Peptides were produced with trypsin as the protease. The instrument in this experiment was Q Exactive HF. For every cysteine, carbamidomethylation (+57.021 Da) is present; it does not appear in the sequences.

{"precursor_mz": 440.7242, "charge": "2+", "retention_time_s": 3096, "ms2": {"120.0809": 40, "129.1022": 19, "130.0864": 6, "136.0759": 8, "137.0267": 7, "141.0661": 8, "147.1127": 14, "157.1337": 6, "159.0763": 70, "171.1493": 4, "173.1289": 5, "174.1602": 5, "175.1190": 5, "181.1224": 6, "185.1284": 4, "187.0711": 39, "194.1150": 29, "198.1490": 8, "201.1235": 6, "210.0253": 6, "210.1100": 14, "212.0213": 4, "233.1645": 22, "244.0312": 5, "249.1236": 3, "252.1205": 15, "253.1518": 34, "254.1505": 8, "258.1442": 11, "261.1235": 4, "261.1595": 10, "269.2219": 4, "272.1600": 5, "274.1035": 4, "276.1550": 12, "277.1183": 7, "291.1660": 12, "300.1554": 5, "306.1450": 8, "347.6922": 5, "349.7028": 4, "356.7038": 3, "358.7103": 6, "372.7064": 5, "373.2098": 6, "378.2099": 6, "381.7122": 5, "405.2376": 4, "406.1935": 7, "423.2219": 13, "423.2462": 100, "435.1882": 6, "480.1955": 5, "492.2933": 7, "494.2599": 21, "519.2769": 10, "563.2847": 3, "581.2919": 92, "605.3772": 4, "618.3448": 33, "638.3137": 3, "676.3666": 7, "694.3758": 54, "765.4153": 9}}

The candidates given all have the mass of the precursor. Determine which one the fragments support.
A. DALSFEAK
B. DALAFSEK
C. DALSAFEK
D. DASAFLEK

DALSAFEK, listed as C. How many b and y ions does each candidate match? 8 for A, 8 for B, 10 for C and 7 for D.

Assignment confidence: confident
Peaks accounted for: 120.0809 Imm-F, 129.1022 y1-H2O, 130.0864 y1-NH3, 147.1127 y1, 157.1337 internal AL-CO, 159.0763 a2, 173.1289 internal LS-CO, 185.1284 internal AL, 187.0711 b2, 201.1235 internal LS, 249.1236 internal FE-CO, 258.1442 y2-H2O, 272.1600 a3, 276.1550 y2, 277.1183 internal FE, 300.1554 b3, 306.1450 internal SAF, 347.6922 y6++, 406.1935 y3-NH3, 423.2219 y3, 435.1882 internal SAFE, 494.2599 y4, 563.2847 y5-H2O, 581.2919 y5, 676.3666 y6-H2O, 694.3758 y6, 765.4153 y7